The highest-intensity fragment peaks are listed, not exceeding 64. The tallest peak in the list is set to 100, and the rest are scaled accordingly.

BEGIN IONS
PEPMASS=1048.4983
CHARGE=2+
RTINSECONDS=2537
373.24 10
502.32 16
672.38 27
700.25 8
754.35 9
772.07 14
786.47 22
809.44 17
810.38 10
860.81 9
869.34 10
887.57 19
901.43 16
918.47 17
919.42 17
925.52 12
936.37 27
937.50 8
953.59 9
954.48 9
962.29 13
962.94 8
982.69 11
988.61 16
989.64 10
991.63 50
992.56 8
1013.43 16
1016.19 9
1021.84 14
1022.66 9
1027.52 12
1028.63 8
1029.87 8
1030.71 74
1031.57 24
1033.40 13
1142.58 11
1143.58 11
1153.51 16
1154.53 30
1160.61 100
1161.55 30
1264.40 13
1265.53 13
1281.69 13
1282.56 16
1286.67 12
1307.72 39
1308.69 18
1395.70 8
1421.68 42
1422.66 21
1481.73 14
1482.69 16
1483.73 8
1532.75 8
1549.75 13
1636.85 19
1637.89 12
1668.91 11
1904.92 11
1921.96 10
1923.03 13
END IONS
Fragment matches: 373.24 (y3) | 502.32 (y4) | 672.38 (y6) | 786.47 (y7) | 887.57 (y8) | 988.61 (y9) | 1160.61 (y11) | 1307.72 (y12) | 1421.68 (y13) | 1549.75 (y14) | 1636.85 (y15) | 869.34 (y16(2+)) | 962.94 (y18(2+)) | 936.37 (b9) | 1481.73 (b15) | 1921.96 (b19) | 1142.58 (y11-H2O) | 1143.58 (y11-NH3) | 1532.75 (y14-NH3) | 953.59 (y18-H2O(2+)) | 918.47 (b9-H2O) | 919.42 (b9-NH3) | 1033.40 (b10-H2O) | 1904.92 (b19-NH3) | 1282.56 (a13) | 937.50 (b9 isotope) | 989.64 (y9 isotope) | 1161.55 (y11 isotope) | 1308.69 (y12 isotope) | 1422.66 (y13 isotope) | 1637.89 (y15 isotope) | 1923.03 (b19 isotope)
Call: ATGETSQNFN(deam)GTTNGLEVVR (95%)
Formula: C86H138N26O35
Theoretical neutral mass: 2094.9818 Da
Cleavages seen: 15 of 19
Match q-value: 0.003
Measured neutral mass: 2094.982 Da
Order not fixed by the main ion series: A1-T2, G3-E4, N10-G11

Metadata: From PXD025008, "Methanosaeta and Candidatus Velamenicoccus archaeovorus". Recorded for this sample: run type: fraction series; organism: Methanosaeta and Candidatus Velamenicoccus archaeovorus (enrichment culture); material: cells; medium: methanogenic medium with limonene as carbon source; extract: 10 000 S pellet (10kS cells); fraction: gel slice 01. The proteins underwent trypsin digestion. Acquisition: CID on LTQ Orbitrap Velos. Fragment masses are of low resolution, good to about 0.5 m/z.